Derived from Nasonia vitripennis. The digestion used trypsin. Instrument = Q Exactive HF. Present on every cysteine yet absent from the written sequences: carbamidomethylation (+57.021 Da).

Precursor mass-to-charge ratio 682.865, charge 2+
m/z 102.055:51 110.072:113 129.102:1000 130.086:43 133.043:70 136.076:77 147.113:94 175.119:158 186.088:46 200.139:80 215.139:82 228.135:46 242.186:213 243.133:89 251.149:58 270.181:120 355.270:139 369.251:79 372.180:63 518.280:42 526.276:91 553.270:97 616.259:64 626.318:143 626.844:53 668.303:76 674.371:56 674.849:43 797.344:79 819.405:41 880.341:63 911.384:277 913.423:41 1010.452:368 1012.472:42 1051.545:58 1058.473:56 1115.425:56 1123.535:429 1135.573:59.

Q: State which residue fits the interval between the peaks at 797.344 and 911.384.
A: For a gap of 114.040, the match is asparagine (N), with residue mass 114.043.

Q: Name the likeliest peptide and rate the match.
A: IKIVNEDYNTR
Match confidence: confident

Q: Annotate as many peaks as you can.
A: 1123.54 [y9] | 1010.45 [y8] | 911.38 [y7] | 242.19 [b2] | 175.12 [y1] | 626.32 [y10^2+] | 355.27 [b3] | 553.27 [y4] | 797.34 [y6] | 136.08 [immonium Y] | 668.30 [y5] | 102.06 [immonium E]

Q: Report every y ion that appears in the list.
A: y1, y4, y5, y6, y7, y8, y9 and y10.

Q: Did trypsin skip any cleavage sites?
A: Missed after K2; count 1.